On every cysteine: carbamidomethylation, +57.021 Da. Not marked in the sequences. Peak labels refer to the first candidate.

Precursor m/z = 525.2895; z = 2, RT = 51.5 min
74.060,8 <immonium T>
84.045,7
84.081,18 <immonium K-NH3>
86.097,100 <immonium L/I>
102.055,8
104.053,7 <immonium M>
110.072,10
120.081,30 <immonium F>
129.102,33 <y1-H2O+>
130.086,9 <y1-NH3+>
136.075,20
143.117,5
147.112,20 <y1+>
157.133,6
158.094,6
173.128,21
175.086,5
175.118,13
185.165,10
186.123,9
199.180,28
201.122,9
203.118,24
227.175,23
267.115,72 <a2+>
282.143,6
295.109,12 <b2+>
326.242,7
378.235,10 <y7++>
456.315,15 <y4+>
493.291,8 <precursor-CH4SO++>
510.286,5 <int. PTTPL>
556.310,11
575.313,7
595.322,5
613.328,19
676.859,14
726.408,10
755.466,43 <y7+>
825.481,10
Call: M(ox)FPTTPLVK (90%)
Molecular formula: C49H80N10O13S | Intensity explained: 57% | Cleavages seen: 3 of 8 | Protein's organism: Nasonia vitripennis | Observed mass: 1048.564 Da | Residues whose order the peaks leave open: M1-F2, P3-T5, P6-V8

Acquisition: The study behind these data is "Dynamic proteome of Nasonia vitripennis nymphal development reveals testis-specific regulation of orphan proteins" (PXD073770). Sample organism: Nasonia vitripennis. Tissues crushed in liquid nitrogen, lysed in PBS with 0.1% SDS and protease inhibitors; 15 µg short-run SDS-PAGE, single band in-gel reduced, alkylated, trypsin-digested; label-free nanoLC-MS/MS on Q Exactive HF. The proteins underwent trypsin digestion. For these measurements the instrument was Q Exactive HF.